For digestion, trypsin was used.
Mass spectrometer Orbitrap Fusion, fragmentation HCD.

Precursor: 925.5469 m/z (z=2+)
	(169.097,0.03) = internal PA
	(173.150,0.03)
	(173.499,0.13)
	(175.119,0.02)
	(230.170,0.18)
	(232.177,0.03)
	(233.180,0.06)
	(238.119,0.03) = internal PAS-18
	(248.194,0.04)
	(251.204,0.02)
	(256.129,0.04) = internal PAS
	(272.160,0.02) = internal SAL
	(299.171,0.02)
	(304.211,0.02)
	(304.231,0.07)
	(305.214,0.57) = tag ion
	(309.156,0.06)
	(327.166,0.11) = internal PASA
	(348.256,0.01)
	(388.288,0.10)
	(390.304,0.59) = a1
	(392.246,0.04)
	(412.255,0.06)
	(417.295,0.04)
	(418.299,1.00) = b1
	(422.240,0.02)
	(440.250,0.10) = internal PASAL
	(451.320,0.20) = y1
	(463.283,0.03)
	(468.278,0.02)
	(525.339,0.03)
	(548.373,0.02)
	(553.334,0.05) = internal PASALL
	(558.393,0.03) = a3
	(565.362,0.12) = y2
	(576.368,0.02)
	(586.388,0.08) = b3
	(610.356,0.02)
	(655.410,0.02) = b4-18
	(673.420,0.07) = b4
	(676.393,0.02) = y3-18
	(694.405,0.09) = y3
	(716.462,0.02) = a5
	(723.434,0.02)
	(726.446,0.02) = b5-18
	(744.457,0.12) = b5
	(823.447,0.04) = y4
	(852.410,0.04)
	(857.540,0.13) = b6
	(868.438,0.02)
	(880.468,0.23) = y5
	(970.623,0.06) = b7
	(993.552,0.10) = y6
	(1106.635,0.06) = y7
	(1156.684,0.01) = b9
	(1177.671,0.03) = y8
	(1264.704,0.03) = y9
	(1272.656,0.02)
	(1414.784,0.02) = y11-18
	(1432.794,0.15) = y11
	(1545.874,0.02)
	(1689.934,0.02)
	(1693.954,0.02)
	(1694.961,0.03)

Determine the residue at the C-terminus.
Residue: lysine (K).

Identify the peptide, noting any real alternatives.
(+304.21)-LPASALLGEENK(+304.21) [high, 99%]